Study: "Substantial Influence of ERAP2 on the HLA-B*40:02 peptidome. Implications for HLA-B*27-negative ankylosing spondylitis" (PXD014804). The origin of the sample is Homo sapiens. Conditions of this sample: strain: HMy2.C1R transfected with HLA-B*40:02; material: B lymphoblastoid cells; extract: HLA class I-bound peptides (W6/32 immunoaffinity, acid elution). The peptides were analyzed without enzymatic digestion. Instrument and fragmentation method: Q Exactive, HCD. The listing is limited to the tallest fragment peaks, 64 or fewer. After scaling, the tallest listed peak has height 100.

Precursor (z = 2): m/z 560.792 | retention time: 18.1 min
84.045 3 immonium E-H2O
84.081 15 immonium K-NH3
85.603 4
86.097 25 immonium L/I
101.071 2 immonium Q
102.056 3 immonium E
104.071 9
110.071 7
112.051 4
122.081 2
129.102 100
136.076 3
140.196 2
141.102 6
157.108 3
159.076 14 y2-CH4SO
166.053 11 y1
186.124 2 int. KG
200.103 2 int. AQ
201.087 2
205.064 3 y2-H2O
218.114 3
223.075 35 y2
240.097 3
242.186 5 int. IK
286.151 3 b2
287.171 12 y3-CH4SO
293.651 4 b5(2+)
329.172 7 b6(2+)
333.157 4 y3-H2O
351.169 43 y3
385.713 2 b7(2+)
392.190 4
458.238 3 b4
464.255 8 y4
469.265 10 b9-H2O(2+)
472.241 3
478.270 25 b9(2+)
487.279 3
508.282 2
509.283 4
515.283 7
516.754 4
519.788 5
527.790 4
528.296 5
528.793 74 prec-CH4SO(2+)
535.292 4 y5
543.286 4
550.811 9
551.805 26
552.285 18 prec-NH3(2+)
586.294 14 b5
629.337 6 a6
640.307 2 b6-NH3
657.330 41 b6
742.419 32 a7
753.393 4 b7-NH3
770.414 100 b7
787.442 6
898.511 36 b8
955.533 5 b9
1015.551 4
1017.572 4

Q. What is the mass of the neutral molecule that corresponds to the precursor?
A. 1119.569 Da. Working: subtract the proton mass 1.00728 from the m/z, then multiply by 2.

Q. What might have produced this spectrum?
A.
  RETAQAIKGM[Oxidation], 99%

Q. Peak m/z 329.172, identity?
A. m/z 329.172 is assigned as b6(2+), that is, the first 6 residues (RETAQA), charge 2+.

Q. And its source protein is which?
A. Large ribosomal subunit protein uL22 (RPL17, P18621), residues 30 to 39.